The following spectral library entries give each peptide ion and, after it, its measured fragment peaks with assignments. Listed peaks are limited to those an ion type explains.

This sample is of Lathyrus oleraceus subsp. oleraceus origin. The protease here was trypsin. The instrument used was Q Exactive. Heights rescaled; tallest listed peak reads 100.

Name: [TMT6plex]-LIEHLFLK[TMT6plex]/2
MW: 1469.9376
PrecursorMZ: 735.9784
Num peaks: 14
110.072 31 imm H
120.081 17 imm F
230.170 100 cleaved tag
315.259 14 a1
343.253 25 b1
376.275 29 y1
380.191 8 internal IEH
456.338 11 b2
489.362 9 y2
585.380 24 b3
636.426 20 y3
722.439 18 b4
749.513 8 y4
835.519 5 b5
Certainty: 99%

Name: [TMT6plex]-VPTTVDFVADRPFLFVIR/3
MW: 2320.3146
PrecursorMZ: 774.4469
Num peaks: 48
112.087 4 imm R-NH3
120.081 24 imm F
157.109 3 y1-H2O
158.092 5 y1-NH3
171.113 7 internal VA
175.119 32 y1
181.097 6 internal PT-H2O
199.108 6 internal PT
217.133 5 internal PF-CO
219.149 6 internal FV-CO
230.170 100 cleaved tag
245.128 6 internal PF
247.144 4 internal FV
271.176 5 y2-NH3
282.145 12 internal PTT-H2O
288.203 4 y2
300.155 5 internal PTT
301.243 46 a1
316.150 4 internal TVD
329.238 40 b1
358.212 6 internal PFL
505.281 3 internal PFLF
514.251 8 internal PTTVD
527.339 4 b3
534.340 3 y4
610.376 4 b4-H2O
628.386 8 b4
647.423 3 y5
794.491 3 y6
842.481 21 b6
891.544 30 y7
989.544 5 b7
1030.620 16 y8-NH3
1047.652 28 y8
1145.646 6 y9-NH3
1216.684 14 y10-NH3
1315.752 5 y11-NH3
1462.823 5 y12-NH3
1479.845 34 y12
1577.841 7 y13-NH3
1674.901 4 b13
1759.992 3 a14
1787.980 4 b14
1907.061 3 a15
1935.060 5 b15
1975.077 4 y17-H2O
1993.089 29 y17
2321.318 8 precursor
Certainty: 99%